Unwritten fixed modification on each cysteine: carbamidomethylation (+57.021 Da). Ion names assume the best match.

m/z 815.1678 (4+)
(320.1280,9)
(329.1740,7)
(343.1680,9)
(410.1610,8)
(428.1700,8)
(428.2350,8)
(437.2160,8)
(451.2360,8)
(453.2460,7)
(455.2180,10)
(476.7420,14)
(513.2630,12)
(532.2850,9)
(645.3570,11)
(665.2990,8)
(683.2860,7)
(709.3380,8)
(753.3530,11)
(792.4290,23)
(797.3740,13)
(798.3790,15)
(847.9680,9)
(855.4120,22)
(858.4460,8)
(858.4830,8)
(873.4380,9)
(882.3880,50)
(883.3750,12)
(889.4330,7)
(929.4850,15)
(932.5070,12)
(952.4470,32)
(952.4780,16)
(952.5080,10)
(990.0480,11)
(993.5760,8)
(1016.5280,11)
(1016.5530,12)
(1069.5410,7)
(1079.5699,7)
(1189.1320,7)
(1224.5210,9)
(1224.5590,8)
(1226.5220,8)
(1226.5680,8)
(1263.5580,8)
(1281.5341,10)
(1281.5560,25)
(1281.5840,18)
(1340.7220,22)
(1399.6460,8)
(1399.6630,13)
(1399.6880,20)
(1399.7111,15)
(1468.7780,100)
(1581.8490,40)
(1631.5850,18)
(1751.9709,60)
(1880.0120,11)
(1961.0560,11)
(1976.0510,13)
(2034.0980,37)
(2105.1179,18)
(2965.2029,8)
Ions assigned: y(13) at 1340.72, y(15) at 1468.78, y(16) at 1581.85, y(17)++ at 847.97, y(18) at 1751.97, y(19) at 1880.01, y(21) at 2034.10, y(22) at 2105.12, b(5) at 428.17, b(8) at 683.29, b(11) at 882.39, b(15) at 1224.56, b(16) at 1281.58, y(3)-H2O at 343.17, b(5)-H2O at 410.16, b(8)-H2O at 665.30, b(16)-H2O at 1263.56, int(PGTAGA) at 455.22
Potential peptides:
1. GPSGEPGTAGAP(ox)GTAGPQGLLGAP(ox)GILGLP(ox)GSRGER | 35%
Neutral mass: 3256.642 Da

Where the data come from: Sample from Mus musculus. Experimental condition: strain: C57BL/6; extract: collagen, NaCl precipitated, trypsin digest. Proteins were proteolysed with trypsin. Instrument used: TripleTOF 6600.